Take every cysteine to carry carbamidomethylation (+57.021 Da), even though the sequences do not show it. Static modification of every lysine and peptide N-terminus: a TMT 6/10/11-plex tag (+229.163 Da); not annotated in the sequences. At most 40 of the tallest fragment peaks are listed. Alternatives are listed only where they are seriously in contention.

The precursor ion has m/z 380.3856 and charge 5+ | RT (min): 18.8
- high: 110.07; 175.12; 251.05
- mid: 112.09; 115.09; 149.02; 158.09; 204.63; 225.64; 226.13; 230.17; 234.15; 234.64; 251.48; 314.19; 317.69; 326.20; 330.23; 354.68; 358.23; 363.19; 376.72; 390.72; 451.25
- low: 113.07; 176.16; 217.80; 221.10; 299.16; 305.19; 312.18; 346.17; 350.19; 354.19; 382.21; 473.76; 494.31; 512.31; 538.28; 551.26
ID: QHREPS[Phospho]EQEHRR - 99%
Modifications: phosphorylation on S6
Mass error: +0.5 ppm
Share of listed intensity explained: 66%
Bond coverage: 7 of 11
Stretches of unproven order: H2-R3, P5-E7, H10-R11
Peaks accounted for: Imm-H 110.07, Imm-R-NH3 112.09, y1-NH3 158.09, y1 175.12, b3+++ 217.80, y3-NH3++ 226.13, whole tag 230.17, y3++ 234.64, y4++ 299.16, y2-NH3 314.19, b3-NH3++ 317.69, b3++ 326.20, a1 330.23, y5-H2O++ 354.19, y5-NH3++ 354.68, b1 358.23, y5++ 363.19, b4-NH3++ 382.21, b4++ 390.72, y3-NH3 451.25, b6-H3PO4++ 473.76, b7-H3PO4++ 538.28, internal QEHR 551.26

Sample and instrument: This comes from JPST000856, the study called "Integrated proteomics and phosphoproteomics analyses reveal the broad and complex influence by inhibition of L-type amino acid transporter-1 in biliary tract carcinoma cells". Sample from Homo sapiens. The digest was prepared with trypsin. The instrument was Q Exactive.